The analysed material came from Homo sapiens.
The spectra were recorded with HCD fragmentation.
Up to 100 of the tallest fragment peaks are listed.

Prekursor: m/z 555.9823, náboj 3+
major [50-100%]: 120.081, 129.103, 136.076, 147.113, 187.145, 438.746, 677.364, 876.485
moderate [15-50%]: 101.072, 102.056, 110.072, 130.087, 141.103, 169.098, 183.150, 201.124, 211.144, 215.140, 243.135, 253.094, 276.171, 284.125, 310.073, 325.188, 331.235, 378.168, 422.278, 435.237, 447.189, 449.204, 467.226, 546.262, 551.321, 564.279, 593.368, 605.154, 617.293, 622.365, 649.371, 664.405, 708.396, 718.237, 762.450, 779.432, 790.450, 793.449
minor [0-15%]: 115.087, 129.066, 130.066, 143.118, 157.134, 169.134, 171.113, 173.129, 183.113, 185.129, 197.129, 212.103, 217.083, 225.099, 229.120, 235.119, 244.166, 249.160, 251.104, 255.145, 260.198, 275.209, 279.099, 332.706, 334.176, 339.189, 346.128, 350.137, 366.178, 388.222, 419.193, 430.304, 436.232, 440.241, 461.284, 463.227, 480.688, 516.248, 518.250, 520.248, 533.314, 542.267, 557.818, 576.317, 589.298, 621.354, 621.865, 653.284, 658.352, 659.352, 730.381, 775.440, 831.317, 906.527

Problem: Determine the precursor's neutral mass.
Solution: 1664.925 Da, calculated as (m/z − 1.00728) × 3.

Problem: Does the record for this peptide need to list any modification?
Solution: Negative.

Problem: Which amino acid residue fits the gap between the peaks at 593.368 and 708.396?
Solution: A difference of 115.028 is observed; it matches aspartate (D), residue mass 115.027.

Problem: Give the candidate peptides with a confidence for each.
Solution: TLDHPIIPADYVAIK (confidence 99%)

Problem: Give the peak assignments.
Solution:
110.072 imm. H
129.103 y1-H2O+
130.087 y1-NH3+
136.076 imm. Y
147.113 y1+
187.145 a2+
197.129 b2-H2O+
215.140 b2+
260.198 y2+
284.125 PAD internal
331.235 y3+
334.176 YVA internal
339.189 b6++
350.137 ADY internal
366.178 LDH internal
378.168 DYV internal
430.304 y4+
438.746 y8++
447.189 PADY internal
449.204 ADYV internal
467.226 b4+
546.262 PADYV internal
564.279 b5+
593.368 y5+
617.293 PADYVA internal
649.371 a6+
659.352 b6-H2O+
677.364 b6+
708.396 y6+
762.450 a7+
779.432 y7+
790.450 b7+
876.485 y8+

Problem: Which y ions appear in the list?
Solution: y1, y2, y3, y4, y5, y6, y7 and y8.

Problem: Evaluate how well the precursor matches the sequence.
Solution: Theoretical m/z = 555.9785, thus error = +6.8 ppm.